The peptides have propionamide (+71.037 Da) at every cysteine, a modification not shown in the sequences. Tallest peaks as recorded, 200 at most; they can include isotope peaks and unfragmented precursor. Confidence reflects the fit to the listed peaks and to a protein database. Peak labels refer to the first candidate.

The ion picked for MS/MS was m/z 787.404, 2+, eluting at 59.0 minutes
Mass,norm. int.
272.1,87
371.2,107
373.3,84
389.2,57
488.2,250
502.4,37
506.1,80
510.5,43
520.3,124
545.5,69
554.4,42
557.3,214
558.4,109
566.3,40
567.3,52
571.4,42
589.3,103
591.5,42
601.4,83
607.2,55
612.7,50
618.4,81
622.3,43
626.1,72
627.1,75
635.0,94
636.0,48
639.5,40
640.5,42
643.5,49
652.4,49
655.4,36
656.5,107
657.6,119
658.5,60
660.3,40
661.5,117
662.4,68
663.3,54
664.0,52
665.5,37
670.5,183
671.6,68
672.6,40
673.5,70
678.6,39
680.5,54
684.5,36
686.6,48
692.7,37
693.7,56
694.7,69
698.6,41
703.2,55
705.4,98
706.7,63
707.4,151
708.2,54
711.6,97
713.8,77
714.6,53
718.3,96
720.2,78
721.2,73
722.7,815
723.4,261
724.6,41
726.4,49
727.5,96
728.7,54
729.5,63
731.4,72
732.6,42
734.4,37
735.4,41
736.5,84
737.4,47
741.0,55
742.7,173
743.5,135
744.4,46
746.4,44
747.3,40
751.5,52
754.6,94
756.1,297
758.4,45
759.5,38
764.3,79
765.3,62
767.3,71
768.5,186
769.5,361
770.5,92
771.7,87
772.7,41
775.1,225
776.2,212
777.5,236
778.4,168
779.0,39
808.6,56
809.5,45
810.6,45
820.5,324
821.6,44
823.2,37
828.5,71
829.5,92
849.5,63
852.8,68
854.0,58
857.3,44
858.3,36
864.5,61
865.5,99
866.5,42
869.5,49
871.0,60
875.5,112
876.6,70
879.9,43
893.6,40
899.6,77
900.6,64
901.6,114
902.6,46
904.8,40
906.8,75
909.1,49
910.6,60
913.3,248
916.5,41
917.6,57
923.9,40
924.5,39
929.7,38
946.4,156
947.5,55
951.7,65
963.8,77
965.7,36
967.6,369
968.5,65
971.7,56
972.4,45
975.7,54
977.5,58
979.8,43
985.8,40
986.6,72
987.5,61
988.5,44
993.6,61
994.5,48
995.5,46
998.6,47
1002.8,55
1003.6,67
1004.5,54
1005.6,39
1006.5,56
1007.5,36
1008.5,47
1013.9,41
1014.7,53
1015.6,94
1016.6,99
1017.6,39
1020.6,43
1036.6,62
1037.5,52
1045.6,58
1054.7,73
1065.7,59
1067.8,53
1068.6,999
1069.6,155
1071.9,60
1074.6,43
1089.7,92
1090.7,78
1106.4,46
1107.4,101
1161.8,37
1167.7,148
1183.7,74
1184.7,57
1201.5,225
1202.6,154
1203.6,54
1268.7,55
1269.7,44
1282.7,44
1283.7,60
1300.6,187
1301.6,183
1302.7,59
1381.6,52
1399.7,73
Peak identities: y(3) 373.3 | y(4) 520.3 | y(5) 591.5 | y(6) 705.4 | y(7) 820.5 | y(8) 967.6 | y(9) 1068.6 | y(10) 1167.7 | y(11) 1268.7 | y(11)^2 635.0 | y(12)^2 670.5 | b(8) 869.5 | b(11) 1201.5 | b(12) 1300.6 | b(13) 1399.7 | b(4)-H2O 389.2 | b(5)-H2O 488.2 | b(6)-H2O 589.3 | b(7)-H2O 736.5 | b(12)-H2O 1282.7 | b(12)-NH3 1283.7 | b(7)-H2O M+1 737.4 | y(7) M+1 821.6 | y(8) M+1 968.5 | y(9) M+1 1069.6 | b(11) M+1 1202.6 | y(11) M+1 1269.7 | b(12) M+1 1301.6
Peptide: AYATVTFDNAFVVR, confident
Mods: none; Chemical formula: C73H108N18O21; Calculated mass: 1572.7936 Da; Matched intensity: 25%; Measured neutral mass: 1572.793 Da; Stretches of unproven order: A1-Y2

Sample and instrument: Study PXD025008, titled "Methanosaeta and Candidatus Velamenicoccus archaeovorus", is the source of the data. Sample conditions: run type: fraction series; organism: Methanosaeta and Candidatus Velamenicoccus archaeovorus (enrichment culture); material: cells; medium: methanogenic medium with limonene as carbon source; fraction: gel slice 10. The protein sample was treated with trypsin for digestion. The instrument in this experiment was LTQ Orbitrap Velos; ions were fragmented by CID. Fragments were measured at unit resolution, so match them within 0.5 m/z.